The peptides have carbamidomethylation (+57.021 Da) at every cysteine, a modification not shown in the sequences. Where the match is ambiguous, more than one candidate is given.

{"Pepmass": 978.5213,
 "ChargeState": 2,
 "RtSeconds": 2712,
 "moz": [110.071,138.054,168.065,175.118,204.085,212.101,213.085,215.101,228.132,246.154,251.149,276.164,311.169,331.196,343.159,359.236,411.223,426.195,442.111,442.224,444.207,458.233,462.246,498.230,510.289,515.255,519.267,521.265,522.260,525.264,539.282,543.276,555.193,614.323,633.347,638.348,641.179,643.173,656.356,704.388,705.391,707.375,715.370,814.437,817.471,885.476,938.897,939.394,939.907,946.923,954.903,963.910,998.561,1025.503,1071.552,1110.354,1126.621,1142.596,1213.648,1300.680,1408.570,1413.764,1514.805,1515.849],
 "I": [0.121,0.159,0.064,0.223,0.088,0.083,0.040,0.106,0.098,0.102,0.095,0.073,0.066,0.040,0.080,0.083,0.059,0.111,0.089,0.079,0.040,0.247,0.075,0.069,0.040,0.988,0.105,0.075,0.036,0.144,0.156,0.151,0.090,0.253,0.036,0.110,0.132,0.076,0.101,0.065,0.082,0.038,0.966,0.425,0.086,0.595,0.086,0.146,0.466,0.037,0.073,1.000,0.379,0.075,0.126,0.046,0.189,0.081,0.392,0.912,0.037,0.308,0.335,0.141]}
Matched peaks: 175.118 [y(1)]; 212.101 [internal GPG]; 215.101 [b(2)]; 228.132 [internal VQ]; 311.169 [internal VGPG]; 343.159 [internal DVQ]; 442.224 [b(4)]; 444.207 [internal DVQT]; 458.233 [y(4)]; 498.230 [y(5)-NH3]; 515.255 [y(5)]; 525.264 [b(5)-H2O]; 543.276 [b(5)]; 614.323 [y(6)]; 638.348 [b(6)-H2O]; 656.356 [b(6)]; 715.370 [y(7)]; 814.437 [y(8)]; 885.476 [y(9)]; 998.561 [y(10)]; 1071.552 [b(10)]; 1126.621 [y(11)]; 1142.596 [b(11)]; 1213.648 [y(12)]; 1300.680 [y(13)]; 1413.764 [y(14)]; 1514.805 [y(15)]
Likeliest peptide: VDVQTLSSQLAVTVGPGER
Conf.: 99%
Calculated monoisotopic mass: 1955.0324 Da | Precursor mass error: -2.2 ppm | Matched intensity: 64% | Bonds covered: 14 of 18 | Measured neutral mass: 1955.028 Da | Residues the ladder does not order: V1-D2, V3-Q4, P16-E18

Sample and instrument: Organism: Homo sapiens. Spectra were acquired by HCD fragmentation.